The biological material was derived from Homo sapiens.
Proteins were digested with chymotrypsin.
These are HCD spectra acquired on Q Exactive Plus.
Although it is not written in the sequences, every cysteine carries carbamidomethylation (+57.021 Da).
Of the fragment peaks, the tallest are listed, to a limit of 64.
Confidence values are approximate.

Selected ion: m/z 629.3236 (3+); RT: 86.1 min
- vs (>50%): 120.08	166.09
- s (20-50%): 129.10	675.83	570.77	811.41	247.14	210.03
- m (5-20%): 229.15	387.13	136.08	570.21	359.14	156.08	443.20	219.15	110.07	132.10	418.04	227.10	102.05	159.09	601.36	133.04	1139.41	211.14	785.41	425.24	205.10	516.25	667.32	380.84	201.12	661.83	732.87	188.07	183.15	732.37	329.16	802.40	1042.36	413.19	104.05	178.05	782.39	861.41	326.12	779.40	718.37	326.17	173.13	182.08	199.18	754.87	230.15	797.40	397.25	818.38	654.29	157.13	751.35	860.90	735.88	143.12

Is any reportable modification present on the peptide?
Yes. To be listed: oxidation on M9.

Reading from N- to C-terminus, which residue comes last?
That is phenylalanine (F).

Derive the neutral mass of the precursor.
First m/z − 1.00728, then × 3: 1884.949 Da.

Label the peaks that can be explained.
[(104.05, "M immonium"), (120.08, "F immonium"), (156.08, "b3-H2O^2"), (166.09, "y1"), (183.15, "int PL-CO"), (211.14, "int PL"), (247.14, "y2-H2O"), (329.16, "b3"), (359.14, "int PM[Oxidation]N"), (443.20, "b4"), (570.77, "b10^2"), (654.29, "b6"), (667.32, "b12-NH3^2"), (675.83, "b12^2"), (732.37, "b13^2"), (732.87, "b13^2 isotope"), (779.40, "y14^2"), (782.39, "b7"), (802.40, "b15-H2O^2"), (811.41, "b15^2")]

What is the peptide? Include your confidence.
RGDNPNKPM[Oxidation]NPLITGVF (secure, 99%)

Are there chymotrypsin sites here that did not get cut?
After L12; 1 in total.

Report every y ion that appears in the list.
y1 and y14.